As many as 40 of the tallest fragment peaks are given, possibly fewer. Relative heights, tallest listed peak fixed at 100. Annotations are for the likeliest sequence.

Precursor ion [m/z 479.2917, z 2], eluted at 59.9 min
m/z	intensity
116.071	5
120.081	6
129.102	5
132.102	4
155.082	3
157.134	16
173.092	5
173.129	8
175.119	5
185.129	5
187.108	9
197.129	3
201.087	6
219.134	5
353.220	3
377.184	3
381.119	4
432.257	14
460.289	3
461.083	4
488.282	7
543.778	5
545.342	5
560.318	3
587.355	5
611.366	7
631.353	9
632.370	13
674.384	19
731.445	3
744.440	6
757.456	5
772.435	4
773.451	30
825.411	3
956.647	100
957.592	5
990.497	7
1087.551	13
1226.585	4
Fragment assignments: 175.12 is y1, 488.28 is y4, 587.36 is y5, 674.38 is y6, 773.45 is y7, 185.13 is b2, 353.22 is b4-H2O, 157.13 is a2
Possible peptides:
* AIVSVIAER (near certain, 99%)
PTMs: none; Elemental formula: C42H76N12O13; Theoretical neutral mass: 956.5655 Da; Precursor error: +3.5 ppm; Intensity explained: 24%; Cleavages seen: 5 of 8; Precursor neutral mass: 956.569 Da; Stretches of unproven order: A1-I2, I6-E8

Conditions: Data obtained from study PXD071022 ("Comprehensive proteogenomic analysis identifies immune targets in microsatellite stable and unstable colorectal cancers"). The specimen is from Homo sapiens. Conditions of this sample: material: primary tumor tissue (colon); clinical group: colorectal adenocarcinoma; extract: HLA class I peptides (W6/32 immunoprecipitation). The analysis was done without digesting the sample with a protease. Measurements were performed with Orbitrap Ascend as the instrument.